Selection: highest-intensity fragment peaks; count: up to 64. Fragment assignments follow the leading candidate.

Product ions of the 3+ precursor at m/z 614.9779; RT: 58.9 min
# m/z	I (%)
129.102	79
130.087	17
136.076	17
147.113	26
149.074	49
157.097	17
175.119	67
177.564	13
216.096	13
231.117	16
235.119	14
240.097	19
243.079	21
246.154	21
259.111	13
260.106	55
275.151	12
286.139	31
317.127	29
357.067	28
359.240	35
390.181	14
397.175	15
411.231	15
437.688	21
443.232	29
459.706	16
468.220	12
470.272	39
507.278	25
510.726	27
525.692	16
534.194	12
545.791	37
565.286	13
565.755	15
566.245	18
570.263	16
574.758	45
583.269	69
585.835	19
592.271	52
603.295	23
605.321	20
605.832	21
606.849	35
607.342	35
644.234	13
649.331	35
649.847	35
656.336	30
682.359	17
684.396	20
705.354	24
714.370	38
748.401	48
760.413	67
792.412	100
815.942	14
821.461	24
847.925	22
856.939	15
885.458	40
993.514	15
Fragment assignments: y1 at 175.119, b2-NH3 at 243.079, b2 at 260.106, int GVE at 286.139, b3 at 317.127, y7-CH4SO^2 at 411.231, y7^2 at 443.232, y8^2 at 507.278, y5 at 649.331, y11^2 at 649.847, y12-H2O^2 at 705.354, y12^2 at 714.370, y6 at 748.401, y14-CH4SO^2 at 760.413, y14^2 at 792.412, y7-CH4SO at 821.461, y15-NH3^2 at 847.925, y7 at 885.458
Call: MQGVEIGDKHVEVM(+15.99)VR, near certain, 99%
Mods: oxidation on M14
Chemical formula: C77H131N23O25S2
Calculated monoisotopic mass: 1841.9128 Da
Error: -0.5 ppm
Explained intensity: 39%
Backbone bonds with an ion: 9 of 15
Organism: Bacillus atrophaeus
Measured neutral mass: 1841.912 Da
Stretches of unproven order: M1-Q2, I6-D8, E12-V15

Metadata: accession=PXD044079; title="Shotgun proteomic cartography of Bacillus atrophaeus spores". The sample comes from Bacillus atrophaeus ATCC 9372. Spore proteins briefly migrated on SDS-PAGE, excised as a single band, trypsin digested, and analysed by LC-MS/MS on a Q Exactive HF. Sample details: strain: ATCC 9372; material: spores; extract: SDS-PAGE single band, trypsin digest. Proteins were subjected to digestion with trypsin. Instrument | Q Exactive HF.